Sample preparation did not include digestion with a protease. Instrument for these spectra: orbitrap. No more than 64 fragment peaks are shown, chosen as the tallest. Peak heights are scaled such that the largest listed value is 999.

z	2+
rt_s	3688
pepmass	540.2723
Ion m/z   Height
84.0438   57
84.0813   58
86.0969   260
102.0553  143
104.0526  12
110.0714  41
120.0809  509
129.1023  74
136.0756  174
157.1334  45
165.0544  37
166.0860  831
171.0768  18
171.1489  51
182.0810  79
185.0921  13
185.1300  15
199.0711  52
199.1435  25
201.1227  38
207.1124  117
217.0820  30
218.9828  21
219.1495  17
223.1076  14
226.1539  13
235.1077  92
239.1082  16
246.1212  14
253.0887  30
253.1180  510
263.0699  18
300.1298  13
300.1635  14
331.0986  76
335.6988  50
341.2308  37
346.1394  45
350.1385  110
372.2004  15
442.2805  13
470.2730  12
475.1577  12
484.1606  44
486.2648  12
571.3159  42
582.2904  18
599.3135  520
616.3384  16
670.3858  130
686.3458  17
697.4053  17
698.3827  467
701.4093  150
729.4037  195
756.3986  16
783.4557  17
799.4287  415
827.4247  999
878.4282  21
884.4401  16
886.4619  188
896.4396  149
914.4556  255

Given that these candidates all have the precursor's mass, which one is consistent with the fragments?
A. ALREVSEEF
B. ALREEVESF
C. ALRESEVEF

Final answer: B, ALREEVESF. The b and y ion matches total 5 for A, 10 for B and 6 for C.

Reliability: 99%
Matched peaks:
166.0860	y1
253.1180	y2
185.1300	b2
341.2308	b3
470.2730	b4
599.3135	b5
300.1635	b5++
698.3827	b6
827.4247	b7
914.4556	b8
235.1077	y2-H2O
582.2904	b5-NH3
896.4396	b8-H2O
157.1334	a2
571.3159	a5
670.3858	a6
799.4287	a7
886.4619	a8
199.0711	internal-ES-H2O
217.0820	internal-ES
84.0438	Imm-E-H2O
86.0969	Imm-L/I
102.0553	Imm-E
120.0809	Imm-F